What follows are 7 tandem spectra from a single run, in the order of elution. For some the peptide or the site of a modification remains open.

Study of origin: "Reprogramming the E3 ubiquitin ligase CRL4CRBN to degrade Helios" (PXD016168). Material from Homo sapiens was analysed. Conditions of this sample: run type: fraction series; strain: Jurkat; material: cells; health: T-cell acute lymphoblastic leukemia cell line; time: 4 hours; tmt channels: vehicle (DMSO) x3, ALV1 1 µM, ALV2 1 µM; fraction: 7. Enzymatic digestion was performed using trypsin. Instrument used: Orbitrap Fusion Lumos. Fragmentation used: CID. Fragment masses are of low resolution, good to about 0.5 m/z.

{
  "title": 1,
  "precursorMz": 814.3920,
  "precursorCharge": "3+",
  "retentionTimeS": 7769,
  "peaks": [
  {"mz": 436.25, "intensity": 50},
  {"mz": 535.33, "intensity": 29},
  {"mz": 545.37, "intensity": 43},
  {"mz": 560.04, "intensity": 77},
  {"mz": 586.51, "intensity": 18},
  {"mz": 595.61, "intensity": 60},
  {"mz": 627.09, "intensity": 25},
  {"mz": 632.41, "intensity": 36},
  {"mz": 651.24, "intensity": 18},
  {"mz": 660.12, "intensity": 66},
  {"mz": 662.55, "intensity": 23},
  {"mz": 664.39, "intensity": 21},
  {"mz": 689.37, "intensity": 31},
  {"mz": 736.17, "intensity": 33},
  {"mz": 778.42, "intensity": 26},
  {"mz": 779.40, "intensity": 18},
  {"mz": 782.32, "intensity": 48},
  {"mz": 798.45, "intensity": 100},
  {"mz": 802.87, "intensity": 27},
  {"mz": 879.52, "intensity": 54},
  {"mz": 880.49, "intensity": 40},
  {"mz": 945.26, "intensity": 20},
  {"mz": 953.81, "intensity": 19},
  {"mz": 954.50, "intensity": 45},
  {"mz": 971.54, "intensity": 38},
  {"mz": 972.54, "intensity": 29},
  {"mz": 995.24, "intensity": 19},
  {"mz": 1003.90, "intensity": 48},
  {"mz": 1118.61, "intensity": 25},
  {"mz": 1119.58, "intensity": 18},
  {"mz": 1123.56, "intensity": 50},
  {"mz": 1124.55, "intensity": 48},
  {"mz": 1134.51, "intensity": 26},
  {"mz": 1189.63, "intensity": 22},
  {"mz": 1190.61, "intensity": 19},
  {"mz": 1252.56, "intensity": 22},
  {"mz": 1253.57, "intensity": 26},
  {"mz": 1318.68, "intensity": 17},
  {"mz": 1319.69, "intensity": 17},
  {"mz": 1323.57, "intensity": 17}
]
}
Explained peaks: y3 436.25, y4 535.33, b3 545.37, b10-H2O^2 586.51, b10^2 595.61, y10^2 627.09, b4 632.41, b11^2 660.12, y11^2 662.55, y5 664.39, b5 689.37, y12^2 736.17, y6 779.40, y7 880.49, b16-H2O^2 945.26, b16^2 953.81, b8 971.54, b8 M+1 972.54, b17^2 1003.90, b9 1118.61, b9 M+1 1119.58, y9 1123.56, b19^2 1134.51, b10 1189.63, b10 M+1 1190.61, y10 1252.56, b11 1318.68, b11 M+1 1319.69, y11 1323.57
Peptide call: (+229.16)-AMLSGPGQFAENETN(+0.98)EVNFR (confidence 50%); alternatively (+229.16)-AMLSGPGQFAEN(+0.98)ETNEVNFR (confidence 45%)
From protein: Elongin-C (ELOC, Q15369); Organism: Homo sapiens

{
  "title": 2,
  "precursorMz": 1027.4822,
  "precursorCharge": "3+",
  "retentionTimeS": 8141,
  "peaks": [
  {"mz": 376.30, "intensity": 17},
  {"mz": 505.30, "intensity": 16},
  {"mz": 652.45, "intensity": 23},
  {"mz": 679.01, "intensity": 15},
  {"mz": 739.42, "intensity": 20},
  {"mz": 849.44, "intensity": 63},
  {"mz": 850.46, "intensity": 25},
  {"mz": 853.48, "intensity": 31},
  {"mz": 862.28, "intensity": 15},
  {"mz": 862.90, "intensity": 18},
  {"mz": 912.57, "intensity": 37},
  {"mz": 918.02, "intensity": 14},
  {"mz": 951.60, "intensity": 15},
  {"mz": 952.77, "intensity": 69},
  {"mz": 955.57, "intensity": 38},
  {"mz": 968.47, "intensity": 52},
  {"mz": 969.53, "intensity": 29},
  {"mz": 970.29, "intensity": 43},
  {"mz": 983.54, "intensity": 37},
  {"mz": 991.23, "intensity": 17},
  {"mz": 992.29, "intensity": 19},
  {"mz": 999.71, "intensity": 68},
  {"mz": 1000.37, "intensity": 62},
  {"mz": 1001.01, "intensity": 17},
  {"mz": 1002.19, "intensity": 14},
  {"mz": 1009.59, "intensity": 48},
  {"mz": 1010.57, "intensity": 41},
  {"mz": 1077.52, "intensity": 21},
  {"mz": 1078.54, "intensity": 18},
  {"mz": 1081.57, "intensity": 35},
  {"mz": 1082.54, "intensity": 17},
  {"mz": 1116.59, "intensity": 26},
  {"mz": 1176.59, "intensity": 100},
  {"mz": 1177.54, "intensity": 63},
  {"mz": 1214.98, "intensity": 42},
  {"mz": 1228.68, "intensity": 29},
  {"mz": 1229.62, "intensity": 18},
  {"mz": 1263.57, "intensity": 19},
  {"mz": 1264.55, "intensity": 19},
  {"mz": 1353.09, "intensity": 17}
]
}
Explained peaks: y1 376.30, y2 505.30, y3 652.45, y9^2 679.01, y4 739.42, b5 849.44, b5 M+1 850.46, y5 853.48, b13^2 862.28, y14^2 952.77, y6 968.47, y6 M+1 969.53, b15-H2O^2 991.23, b15^2 999.71, b7 1077.52, b7 M+1 1078.54, y7 1081.57, y7 M+1 1082.54, b8 1176.59, b8 M+1 1177.54, b19^2 1214.98, y8 1228.68, y8 M+1 1229.62, b9 1263.57, b9 M+1 1264.55
Peptide call: (+229.16)-QQM(+15.99)DTPMVSC(+57.02)GNEQFLDNSFEK(+229.16) via the M+1 peak (confidence 70%); alternatively (+229.16)-QQM(+15.99)DTPMVSC(+57.02)GN(+0.98)EQFLDNSFEK(+229.16) (confidence 20%)
From protein: Centriolar coiled-coil protein of 110 kDa (CCP110, O43303); Organism: Homo sapiens

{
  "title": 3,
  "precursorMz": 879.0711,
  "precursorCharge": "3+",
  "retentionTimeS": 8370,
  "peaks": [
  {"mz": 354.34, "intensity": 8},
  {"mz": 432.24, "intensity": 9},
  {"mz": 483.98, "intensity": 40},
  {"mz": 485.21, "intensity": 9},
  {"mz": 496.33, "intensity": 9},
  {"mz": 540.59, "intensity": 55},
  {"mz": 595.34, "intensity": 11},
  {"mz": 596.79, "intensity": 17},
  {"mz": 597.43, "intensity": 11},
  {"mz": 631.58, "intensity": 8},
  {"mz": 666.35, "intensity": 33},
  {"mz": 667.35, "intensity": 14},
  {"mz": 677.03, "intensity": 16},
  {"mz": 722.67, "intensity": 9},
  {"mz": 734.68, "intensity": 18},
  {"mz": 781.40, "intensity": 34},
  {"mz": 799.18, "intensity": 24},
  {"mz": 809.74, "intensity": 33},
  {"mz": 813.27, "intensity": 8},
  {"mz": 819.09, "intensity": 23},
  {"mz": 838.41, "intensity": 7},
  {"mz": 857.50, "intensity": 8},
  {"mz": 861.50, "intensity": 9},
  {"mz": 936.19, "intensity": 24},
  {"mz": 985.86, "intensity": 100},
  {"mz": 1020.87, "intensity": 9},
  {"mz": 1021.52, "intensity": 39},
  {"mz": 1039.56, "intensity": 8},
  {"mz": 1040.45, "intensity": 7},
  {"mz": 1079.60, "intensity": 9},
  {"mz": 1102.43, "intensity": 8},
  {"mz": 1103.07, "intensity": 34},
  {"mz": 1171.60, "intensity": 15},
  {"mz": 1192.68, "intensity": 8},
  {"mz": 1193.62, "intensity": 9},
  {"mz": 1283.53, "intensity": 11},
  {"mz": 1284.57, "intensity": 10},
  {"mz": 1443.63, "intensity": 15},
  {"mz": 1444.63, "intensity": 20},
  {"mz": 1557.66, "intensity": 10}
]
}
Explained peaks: b4^2 354.34, y3 432.24, b6^2 483.98, b2 496.33, b7^2 540.59, y4 595.34, b8^2 596.79, y5 666.35, y5 M+1 667.35, b9^2 677.03, y11^2 722.67, b10^2 734.68, b17^3 781.40, b11^2 799.18, b18^3 819.09, b5 838.41, y7-H2O 861.50, b13^2 936.19, b14^2 985.86, b15^2 1020.87, y8 1039.56, b7 1079.60, b16^2 1102.43, b8 1192.68, y10 1283.53, y10 M+1 1284.57, y11 1443.63
Peptide call: (+229.16)-HEPNMQLLC(+57.02)DEC(+57.02)NVAYHIY (confidence 99%)
Monoisotopic mass: 2634.1868 Da; Precursor error: +1.8 ppm; Backbone bonds with an ion: 15 of 18; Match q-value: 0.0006; From protein: E3 ubiquitin-protein ligase UHRF2 (UHRF2, Q96PU4); Organism: Homo sapiens

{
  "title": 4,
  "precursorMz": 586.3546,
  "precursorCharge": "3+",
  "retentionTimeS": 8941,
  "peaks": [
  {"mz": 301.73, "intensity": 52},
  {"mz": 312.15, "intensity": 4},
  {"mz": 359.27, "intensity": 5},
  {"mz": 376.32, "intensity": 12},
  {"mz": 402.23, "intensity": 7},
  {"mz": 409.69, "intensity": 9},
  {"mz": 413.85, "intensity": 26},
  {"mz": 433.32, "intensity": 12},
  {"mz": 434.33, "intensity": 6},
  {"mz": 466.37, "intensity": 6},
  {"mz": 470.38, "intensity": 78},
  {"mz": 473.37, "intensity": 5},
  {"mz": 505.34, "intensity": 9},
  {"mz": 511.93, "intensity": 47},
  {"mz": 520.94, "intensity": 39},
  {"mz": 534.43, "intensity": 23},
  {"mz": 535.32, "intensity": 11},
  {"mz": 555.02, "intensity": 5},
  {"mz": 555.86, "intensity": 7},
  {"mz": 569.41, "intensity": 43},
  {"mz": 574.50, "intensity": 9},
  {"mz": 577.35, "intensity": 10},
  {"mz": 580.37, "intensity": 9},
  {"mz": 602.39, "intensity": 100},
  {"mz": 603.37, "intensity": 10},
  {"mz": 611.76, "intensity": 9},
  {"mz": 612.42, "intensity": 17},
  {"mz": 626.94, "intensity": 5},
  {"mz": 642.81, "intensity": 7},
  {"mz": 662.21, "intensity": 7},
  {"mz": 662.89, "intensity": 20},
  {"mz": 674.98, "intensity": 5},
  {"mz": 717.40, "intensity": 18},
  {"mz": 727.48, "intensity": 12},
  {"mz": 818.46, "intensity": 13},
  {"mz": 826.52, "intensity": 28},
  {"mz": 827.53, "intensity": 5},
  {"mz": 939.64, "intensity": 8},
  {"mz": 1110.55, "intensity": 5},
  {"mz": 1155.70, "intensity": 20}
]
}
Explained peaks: y3^2 301.73, y1 376.32, y5^2 409.69, b6^2 413.85, y6^2 466.37, b7^2 470.38, y2 505.34, b8-H2O^2 511.93, b8^2 520.94, b9-H2O^2 569.41, parent-H2O^3 580.37, y3 602.39, y3 M+1 603.37, b10^2 626.94, y4 717.40, b5 727.48, y5 818.46, b6 826.52, b6 M+1 827.53, b7 939.64, b9 1155.70
Peptide call: (+229.16)-LGVQ(+0.98)VVITDPEK(+229.16) (confidence 90%)
Monoisotopic mass: 1756.0388 Da; Precursor error: +1.8 ppm; Backbone bonds with an ion: 7 of 11; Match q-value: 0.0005; From protein: T-complex protein 1 subunit alpha (TCP1, P17987); Organism: Homo sapiens

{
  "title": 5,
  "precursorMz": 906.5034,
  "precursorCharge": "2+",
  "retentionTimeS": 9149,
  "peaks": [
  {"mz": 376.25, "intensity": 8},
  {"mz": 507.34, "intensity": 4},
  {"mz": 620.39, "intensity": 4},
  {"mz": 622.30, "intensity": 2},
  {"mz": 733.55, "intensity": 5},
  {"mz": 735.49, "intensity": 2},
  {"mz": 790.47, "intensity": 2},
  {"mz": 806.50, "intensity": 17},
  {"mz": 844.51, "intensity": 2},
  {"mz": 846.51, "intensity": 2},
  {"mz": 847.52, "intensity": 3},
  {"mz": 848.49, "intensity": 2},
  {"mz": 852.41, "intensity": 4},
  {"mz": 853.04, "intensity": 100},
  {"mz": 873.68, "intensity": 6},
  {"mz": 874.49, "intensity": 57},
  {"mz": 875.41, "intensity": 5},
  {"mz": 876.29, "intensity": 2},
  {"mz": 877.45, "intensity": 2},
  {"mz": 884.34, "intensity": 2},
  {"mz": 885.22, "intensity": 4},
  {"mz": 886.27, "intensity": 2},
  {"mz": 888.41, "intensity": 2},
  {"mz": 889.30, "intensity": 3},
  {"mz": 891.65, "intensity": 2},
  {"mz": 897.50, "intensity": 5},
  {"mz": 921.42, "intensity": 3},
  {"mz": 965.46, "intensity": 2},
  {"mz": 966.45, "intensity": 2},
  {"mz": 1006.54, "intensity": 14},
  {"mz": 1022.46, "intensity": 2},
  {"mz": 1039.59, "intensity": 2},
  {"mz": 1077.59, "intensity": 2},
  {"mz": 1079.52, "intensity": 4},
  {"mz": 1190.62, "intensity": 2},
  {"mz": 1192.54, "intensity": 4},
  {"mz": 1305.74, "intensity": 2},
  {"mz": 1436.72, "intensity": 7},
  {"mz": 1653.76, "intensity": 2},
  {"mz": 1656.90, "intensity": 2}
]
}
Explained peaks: y1 376.25, b2 507.34, b3 620.39, y3 622.30, b4 733.55, y4 735.49, b5 790.47, y5 806.50, b6-NH3 874.49, b6-NH3 M+1 875.41, parent-H2O^2 897.50, y6 921.42, b7 1006.54, b8 1077.59, y8 1079.52, b9 1190.62, y9 1192.54, y10 1305.74, b11 1436.72
Peptide call: (+229.16)-YNILGTN(+0.98)AIMDK(+229.16) (confidence 99%)
Monoisotopic mass: 1810.9905 Da; Precursor error: +1.0 ppm; Backbone bonds with an ion: 9 of 11; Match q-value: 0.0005; From protein: Heterogeneous nuclear ribonucleoprotein U-like protein 1 (HNRNPUL1, Q9BUJ2); Organism: Homo sapiens

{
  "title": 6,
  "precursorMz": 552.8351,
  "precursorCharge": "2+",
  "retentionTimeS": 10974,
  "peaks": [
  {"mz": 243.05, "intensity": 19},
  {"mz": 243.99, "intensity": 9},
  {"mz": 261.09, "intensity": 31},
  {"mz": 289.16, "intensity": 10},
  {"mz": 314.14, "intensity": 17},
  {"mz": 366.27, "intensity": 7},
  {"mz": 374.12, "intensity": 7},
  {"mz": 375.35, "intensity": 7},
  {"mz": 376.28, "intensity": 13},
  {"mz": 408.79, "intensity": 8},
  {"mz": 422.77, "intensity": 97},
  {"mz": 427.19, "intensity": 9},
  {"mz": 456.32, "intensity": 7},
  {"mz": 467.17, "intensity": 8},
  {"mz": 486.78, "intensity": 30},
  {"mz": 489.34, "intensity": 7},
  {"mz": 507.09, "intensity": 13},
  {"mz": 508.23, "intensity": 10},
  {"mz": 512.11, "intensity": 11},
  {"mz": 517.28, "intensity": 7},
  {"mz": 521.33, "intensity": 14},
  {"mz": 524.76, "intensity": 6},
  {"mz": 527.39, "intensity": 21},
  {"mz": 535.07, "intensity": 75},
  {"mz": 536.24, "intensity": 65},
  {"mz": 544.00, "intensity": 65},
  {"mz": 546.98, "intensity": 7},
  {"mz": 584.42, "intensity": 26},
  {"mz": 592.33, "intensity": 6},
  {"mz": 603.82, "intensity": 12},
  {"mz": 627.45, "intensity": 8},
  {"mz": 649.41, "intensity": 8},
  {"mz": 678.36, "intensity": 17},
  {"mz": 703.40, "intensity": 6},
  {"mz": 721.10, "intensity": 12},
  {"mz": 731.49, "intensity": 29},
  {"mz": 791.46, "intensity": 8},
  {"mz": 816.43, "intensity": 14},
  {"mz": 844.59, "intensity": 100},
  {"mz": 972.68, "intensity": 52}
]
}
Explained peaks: y2-H2O 243.05, y2 261.09, y3 374.12, b2 456.32, y4 521.33, parent-H2O^2 544.00, b3 584.42, y5 649.41, b4 731.49, b5 844.59, b6 972.68
Peptide call: (+229.16)-LLQFIQN (confidence 50%); alternatively (+229.16)-LIQFLQN (confidence 50%)

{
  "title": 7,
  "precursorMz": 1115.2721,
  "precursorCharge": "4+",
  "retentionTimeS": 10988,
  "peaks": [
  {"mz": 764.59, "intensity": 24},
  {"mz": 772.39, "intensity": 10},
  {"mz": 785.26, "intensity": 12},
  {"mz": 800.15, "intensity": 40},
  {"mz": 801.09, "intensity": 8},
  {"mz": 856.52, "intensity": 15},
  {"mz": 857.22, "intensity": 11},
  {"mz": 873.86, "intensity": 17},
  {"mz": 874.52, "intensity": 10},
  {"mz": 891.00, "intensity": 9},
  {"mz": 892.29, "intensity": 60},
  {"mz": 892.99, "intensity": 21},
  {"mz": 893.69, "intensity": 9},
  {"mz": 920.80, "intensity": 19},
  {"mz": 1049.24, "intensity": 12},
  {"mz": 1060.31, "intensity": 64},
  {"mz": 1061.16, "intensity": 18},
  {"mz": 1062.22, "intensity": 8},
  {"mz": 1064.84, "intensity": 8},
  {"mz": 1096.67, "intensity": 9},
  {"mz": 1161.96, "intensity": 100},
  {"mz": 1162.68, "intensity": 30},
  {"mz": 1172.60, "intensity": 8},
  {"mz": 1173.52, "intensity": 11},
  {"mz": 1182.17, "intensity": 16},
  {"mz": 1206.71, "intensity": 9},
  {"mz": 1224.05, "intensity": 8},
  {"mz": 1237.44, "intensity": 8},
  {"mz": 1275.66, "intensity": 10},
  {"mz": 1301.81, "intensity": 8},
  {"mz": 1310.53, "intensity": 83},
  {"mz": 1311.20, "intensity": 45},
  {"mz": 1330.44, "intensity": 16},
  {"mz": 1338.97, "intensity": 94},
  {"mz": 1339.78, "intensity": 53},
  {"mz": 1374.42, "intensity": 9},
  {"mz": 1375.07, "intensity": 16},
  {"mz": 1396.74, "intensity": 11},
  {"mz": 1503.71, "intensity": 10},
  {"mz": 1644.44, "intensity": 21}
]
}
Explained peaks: no assignments
Peptide call: none found